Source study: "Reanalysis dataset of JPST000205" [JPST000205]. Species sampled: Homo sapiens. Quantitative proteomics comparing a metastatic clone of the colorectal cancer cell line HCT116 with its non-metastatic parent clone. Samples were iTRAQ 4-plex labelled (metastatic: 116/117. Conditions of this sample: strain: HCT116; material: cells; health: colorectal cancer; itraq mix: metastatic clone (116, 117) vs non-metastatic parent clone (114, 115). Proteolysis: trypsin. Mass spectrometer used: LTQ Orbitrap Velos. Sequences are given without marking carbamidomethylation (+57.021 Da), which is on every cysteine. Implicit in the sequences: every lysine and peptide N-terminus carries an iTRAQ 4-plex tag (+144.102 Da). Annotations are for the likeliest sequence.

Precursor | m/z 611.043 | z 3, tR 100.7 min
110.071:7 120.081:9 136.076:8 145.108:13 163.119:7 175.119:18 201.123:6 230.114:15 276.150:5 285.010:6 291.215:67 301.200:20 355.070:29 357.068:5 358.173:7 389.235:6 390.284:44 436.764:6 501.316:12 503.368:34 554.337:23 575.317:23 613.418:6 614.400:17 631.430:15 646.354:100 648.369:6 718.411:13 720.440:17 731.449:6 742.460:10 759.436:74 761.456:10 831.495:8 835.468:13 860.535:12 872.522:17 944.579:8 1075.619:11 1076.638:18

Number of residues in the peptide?
Length: 14 residues.

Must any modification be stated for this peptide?
None.

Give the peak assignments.
* 291.215 = y1
* 390.284 = y2
* 503.368 = y3
* 631.430 = y4
* 860.535 = y6
* 575.317 = b4
* 646.354 = b5
* 759.436 = b6
* 872.522 = b7
* 613.418 = y4-H2O
* 614.400 = y4-NH3
* 742.460 = y5-NH3
* 201.123 = int VT
* 230.114 = int TQ
* 358.173 = int TQQ
* 145.108 = cleaved tag

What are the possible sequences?
ITSEALLVTQQLVK
Certainty: near certain, 99%

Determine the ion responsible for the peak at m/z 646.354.
The peak at m/z 646.354 comes from b5, that is, the first 5 residues (ITSEA), charge 1+.

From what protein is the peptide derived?
Cullin-associated NEDD8-dissociated protein 1 (CAND1, Q86VP6), residues 535 to 548.

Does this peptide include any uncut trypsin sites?
Zero.